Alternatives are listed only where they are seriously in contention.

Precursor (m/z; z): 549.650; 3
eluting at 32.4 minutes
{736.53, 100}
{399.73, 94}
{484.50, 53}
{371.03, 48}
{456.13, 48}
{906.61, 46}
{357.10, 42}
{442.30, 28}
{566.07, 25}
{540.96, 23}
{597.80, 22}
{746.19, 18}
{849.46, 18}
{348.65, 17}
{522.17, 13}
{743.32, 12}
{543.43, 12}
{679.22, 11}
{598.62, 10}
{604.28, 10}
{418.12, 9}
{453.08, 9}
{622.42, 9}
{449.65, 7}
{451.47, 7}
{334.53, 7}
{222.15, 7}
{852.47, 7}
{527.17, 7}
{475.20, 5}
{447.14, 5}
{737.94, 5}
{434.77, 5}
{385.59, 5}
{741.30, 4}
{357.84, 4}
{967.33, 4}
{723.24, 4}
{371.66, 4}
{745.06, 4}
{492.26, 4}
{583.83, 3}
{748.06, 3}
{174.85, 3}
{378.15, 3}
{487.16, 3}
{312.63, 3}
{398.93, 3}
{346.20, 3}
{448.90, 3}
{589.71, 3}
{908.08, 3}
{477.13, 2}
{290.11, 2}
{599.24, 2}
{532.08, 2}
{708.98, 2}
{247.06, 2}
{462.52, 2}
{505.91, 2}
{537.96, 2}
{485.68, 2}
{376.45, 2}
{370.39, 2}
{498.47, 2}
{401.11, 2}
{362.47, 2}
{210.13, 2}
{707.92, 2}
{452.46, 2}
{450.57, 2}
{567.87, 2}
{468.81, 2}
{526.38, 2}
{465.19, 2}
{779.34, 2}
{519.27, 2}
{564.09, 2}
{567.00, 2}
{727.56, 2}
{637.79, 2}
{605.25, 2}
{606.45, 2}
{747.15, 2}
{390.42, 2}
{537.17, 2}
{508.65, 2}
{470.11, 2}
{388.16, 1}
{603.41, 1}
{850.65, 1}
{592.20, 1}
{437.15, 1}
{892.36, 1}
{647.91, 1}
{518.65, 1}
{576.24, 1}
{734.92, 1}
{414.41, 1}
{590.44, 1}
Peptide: [iTRAQ8plex]-LWHGIGILYDR (confidence 99%)
Intensity explained: 60%; Cleavages seen: 9 of 10; Protein match: General transcriptional corepressor CYC8 (CYC8, P14922); Residues: 152-162; Observed mass: 1645.928 Da
Matched peaks: {"290.11": "y2", "348.65": "y9^3", "371.03": "b3^2", "399.73": "b4^2", "418.12": "b1", "453.08": "y3", "456.13": "b5^2", "484.50": "b6^2", "522.17": "y9^2", "566.07": "y4", "567.00": "y4 iso1", "597.80": "b8^2", "604.28": "b2", "605.25": "b2 iso1", "679.22": "y5 or b9^2", "736.53": "y6 or b10^2", "741.30": "b3", "849.46": "y7", "850.65": "y7 iso1", "906.61": "y8"}

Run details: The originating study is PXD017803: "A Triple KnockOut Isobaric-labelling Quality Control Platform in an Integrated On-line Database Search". Biological source: Saccharomyces cerevisiae. The protein sample was treated with trypsin for digestion. Peptide fragmentation: CID. Fragment tolerance: 0.5 m/z.